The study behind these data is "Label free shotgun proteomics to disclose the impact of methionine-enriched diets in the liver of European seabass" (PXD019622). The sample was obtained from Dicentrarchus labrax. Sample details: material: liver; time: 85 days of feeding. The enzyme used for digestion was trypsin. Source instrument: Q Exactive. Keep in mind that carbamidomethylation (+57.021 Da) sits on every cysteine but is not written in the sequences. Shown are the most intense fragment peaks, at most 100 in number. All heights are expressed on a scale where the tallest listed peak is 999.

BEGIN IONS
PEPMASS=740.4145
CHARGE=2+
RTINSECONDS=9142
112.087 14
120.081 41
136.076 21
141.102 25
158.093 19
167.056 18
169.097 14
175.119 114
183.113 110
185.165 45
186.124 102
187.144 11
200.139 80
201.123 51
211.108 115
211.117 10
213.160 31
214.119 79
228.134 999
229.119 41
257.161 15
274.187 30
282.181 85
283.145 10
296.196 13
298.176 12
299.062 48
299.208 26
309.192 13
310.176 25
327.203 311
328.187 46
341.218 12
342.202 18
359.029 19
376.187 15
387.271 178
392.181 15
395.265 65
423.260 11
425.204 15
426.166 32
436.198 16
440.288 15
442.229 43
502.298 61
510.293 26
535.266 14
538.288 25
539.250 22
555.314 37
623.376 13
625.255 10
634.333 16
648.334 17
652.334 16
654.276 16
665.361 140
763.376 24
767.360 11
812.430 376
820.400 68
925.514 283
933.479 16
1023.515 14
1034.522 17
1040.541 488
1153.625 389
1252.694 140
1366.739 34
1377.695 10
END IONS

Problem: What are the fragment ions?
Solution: 228.134 b2, 1040.541 y8, 1153.625 y9, 812.430 y6, 327.203 b3, 925.514 y7, 387.271 y3, 665.361 y5, 1252.694 y10, 211.108 b2-NH3, 175.119 y1, 186.124 int NV-CO, 200.139 a2, 214.119 int NV, 502.298 y4, 201.123 int LD-CO, 328.187 int VLD, 185.165 int VL-CO, 442.229 int NVLD, 120.081 imm F, 229.119 int LD, 555.314 b5, 1366.739 y11, 426.166 int FYD, 213.160 int VL, 274.187 y2, 299.208 a3, 538.288 b5-NH3, 310.176 b3-NH3, 539.250 int DIFY, 136.076 imm Y, 158.093 y1-NH3, 342.202 int LDI, 648.334 y5-NH3, 376.187 int DIF, 257.161 y2-NH3, 440.288 b4, 392.181 int YDL, 112.087 imm R-NH3, 1023.515 y8-NH3, 309.192 b3-H2O, 423.260 b4-NH3

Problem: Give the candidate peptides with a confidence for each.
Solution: INVLDIFYDLVR - 99%